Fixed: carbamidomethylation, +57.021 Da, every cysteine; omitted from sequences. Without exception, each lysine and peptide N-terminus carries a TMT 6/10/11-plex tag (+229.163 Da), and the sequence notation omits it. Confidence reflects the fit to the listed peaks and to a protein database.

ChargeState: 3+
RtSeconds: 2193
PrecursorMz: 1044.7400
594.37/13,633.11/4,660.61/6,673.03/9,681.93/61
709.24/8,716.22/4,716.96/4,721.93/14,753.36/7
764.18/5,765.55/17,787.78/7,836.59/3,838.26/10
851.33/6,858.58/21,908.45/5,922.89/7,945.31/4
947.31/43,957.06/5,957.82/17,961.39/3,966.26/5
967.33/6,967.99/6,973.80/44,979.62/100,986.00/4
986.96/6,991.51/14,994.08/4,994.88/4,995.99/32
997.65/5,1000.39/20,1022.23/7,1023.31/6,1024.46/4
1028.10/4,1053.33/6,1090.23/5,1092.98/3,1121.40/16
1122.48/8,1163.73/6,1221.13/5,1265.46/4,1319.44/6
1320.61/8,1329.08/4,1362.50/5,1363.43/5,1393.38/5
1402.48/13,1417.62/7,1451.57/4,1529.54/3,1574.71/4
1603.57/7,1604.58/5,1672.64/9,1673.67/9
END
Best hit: GTSDSSSGNVS[+79.9663]EGES[+79.9663]PPDSQEDSFQGR (95%)
Elemental formula: C115[13C]4H185N34[15N]O60P2 | Calculated mass: 3131.2081 Da | Precursor error: -3.2 ppm | Intensity explained: 52% | Backbone bonds with an ion: 15 of 26 | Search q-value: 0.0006 | Protein match: PHD finger protein 10 (PHF10, Q8WUB8) | Residues: 317-343 | Protein's organism: Homo sapiens | Residues whose order the peaks leave open: G1-S6, G13-E14, P17-D18, S23-R27
Identified fragments: 681.93 y12(2+) | 973.80 b17-18(2+) | 858.58 y15(2+) | 957.82 y17-98(2+) | 765.55 y13(2+) | 1121.40 b10 | 991.51 b18-98(2+) | 1402.48 b25-98(2+) | 594.37 y5 | 838.26 y7 | 1672.64 b15-98 | 1673.67 b15-98 13C | 709.24 y6 | 1122.48 b10 13C | 753.36 b14-98(2+) | 1022.23 b9 | 1603.57 b14 | 1417.62 b12 | 922.89 y16(2+) | 851.33 b7 | 1053.33 y9 | 1319.44 b12-98 | 1023.31 b9 13C | 1221.13 b22-98(2+) | 764.18 b6 | 1604.58 b14 13C | 1362.50 y12 | 1363.43 y12 13C | 908.45 b8 | 966.26 y8 | 1265.46 y11 | 716.22 y13-98(2+) | 1529.54 y13

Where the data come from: Species sampled: Homo sapiens. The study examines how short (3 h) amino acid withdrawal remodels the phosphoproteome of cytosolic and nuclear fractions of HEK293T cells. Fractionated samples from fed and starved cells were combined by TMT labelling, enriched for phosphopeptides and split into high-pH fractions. The sample: strain: HEK293T; material: cells; extract: phosphopeptide enrichment (Fe-NTA); fraction: 1. Proteins were digested with trypsin. The mass spectrometer used was Orbitrap Fusion Lumos, with CID as the fragmentation method. Fragments were measured at unit resolution, so match them within 0.5 m/z.